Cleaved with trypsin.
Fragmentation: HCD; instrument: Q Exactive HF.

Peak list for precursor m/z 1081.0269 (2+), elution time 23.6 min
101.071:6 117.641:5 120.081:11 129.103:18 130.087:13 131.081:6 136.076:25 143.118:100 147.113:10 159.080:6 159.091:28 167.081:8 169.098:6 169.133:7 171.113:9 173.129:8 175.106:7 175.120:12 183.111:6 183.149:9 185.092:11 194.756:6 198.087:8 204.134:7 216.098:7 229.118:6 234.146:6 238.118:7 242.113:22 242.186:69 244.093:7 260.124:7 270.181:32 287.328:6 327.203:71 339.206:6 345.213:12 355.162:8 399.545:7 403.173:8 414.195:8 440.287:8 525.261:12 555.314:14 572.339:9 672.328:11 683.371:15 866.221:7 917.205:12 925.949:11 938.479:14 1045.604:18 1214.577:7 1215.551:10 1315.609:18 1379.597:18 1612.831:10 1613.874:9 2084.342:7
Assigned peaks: y(1) +K 147.113; y(5) 525.261; y(6) +F 672.328; y(13) 1379.597; b(1) +[+57.0215]-I 171.113; b(2) +V 270.181; b(3) +G 327.203; b(4) +L 440.287; b(5) +D 555.314; b(6) +Q 683.371; y(1)-18 129.103; y(1)-17 130.087; y(13)-64 1315.609; a(1) 143.118; a(2) 242.186; int. GSA-18 198.087; int. GSA 216.098; int. LD 229.118; int. DQ 244.093; int. GLDQ 414.195; imm Q 101.071; imm F 120.081; imm Y 136.076
Call: [+57.0215]-IVGLDQVTGM[+15.9949]TETAFGSAYK 90%
Theoretical neutral mass: 2160.0409 Da
Error: -0.8 ppm
Share of listed intensity explained: 60%
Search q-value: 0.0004
Taxon: Pteropus alecto
Residues the ladder does not order: T8-A14, G16-Y19